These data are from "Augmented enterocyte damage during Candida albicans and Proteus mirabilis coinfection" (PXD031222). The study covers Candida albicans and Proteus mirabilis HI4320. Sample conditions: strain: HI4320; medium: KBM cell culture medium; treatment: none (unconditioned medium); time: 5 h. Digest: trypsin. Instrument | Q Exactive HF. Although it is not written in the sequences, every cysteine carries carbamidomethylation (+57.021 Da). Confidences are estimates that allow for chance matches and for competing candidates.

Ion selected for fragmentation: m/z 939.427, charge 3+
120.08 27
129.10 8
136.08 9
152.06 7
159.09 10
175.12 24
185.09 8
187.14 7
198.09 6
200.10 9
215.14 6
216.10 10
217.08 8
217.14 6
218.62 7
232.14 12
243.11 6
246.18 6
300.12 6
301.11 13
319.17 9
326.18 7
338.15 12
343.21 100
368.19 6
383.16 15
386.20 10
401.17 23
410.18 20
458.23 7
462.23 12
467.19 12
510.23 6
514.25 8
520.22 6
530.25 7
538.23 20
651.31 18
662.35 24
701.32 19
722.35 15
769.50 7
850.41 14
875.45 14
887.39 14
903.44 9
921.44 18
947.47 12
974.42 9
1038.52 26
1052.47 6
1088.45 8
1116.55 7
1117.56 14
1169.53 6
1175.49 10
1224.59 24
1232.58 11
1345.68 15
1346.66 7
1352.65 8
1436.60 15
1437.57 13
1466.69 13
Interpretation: EAHEALAQAMNTLGGFSNSGEGGEDPAR
Probability: 99%
Mods: none
Matched intensity: 53%
Bonds covered: 17 of 27
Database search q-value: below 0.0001
Protein: Glutamate synthase [NADPH] large chain (gltB, B4EXM7)
Taxon: Proteus mirabilis
Fragment annotation: 175.12 [y1], 343.21 [y3], 458.23 [y4], 701.32 [y7], 887.39 [y9], 974.42 [y10], 1088.45 [y11], 1175.49 [y12], 1436.60 [y15], 338.15 [b3], 467.19 [b4], 538.23 [b5], 651.31 [b6], 722.35 [b7], 850.41 [b8], 921.44 [b9], 1052.47 [b10], 326.18 [y3-NH3], 520.22 [b5-H2O], 903.44 [b9-H2O], 510.23 [a5], 187.14 [internal TL-CO], 198.09 [internal NT-H2O], 200.10 [internal AQ], 215.14 [internal TL], 216.10 [internal NT], 301.11 [internal GEGG], 386.20 [internal NTLG], 120.08 [imm. F]